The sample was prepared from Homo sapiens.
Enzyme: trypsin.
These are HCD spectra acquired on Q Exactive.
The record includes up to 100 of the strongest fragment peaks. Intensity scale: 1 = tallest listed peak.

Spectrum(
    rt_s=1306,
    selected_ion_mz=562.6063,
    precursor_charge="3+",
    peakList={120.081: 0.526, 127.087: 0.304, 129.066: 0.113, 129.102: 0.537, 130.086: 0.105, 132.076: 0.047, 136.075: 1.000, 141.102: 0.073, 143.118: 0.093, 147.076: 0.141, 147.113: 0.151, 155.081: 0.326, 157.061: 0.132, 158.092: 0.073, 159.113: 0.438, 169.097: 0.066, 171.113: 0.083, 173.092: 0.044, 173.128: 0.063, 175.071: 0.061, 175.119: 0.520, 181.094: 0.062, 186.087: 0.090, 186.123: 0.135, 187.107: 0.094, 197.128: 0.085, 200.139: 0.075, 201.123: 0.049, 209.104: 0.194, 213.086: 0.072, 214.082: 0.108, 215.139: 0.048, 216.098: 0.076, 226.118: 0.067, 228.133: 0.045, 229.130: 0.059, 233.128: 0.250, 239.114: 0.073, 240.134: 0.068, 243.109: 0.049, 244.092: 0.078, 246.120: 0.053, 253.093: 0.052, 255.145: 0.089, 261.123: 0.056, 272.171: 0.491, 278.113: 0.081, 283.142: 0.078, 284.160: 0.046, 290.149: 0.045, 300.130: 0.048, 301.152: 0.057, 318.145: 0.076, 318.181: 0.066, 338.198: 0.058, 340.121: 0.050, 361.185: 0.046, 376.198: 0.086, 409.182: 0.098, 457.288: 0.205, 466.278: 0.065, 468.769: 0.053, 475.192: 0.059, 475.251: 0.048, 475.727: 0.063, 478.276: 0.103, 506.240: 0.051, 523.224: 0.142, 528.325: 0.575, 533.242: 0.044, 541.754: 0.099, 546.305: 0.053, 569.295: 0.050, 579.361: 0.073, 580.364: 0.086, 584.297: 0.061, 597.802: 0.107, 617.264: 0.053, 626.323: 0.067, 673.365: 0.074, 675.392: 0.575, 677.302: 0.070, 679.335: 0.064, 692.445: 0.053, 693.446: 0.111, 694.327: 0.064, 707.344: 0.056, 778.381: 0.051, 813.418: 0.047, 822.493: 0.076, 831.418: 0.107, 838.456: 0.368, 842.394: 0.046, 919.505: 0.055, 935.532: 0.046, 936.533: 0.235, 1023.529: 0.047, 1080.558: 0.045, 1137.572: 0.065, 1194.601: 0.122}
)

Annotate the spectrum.
175.119 [y1], 272.171 [y2], 457.288 [y3], 528.325 [y4], 675.392 [y5], 338.198 [y5++], 838.456 [y6], 1023.529 [y8], 1080.558 [y9], 1137.572 [y10], 569.295 [y10++], 1194.601 [y11], 597.802 [y11++], 679.335 [y12++], 175.071 [b2], 158.092 [y1-NH3], 255.145 [y2-NH3], 475.251 [y7-NH3++], 157.061 [b2-H2O], 214.082 [b3-H2O], 147.076 [a2], 127.087 [int. GP-CO], 155.081 [int. GP], 186.087 [int. GQ], 233.128 [int. PY-CO], 243.109 [int. GGQ], 261.123 [int. PY], 278.113 [int. YGG], 300.130 [int. GGGQ], 318.145 [int. GPY], 120.081 [Imm-F], 136.075 [Imm-Y]

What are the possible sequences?
SSGPYGGGGQYFAK[Carbamidomethyl]PR
Match probability: 90%

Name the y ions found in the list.
y1, y2, y3, y4, y5, y6, y8, y9, y10, y11 and y12.

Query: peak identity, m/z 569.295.
At m/z 569.295 the ion is y10++, which denotes the last 10 residues (GGGQYFAKPR), charge 2+.

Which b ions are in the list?
b2.

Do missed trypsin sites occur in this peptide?
No.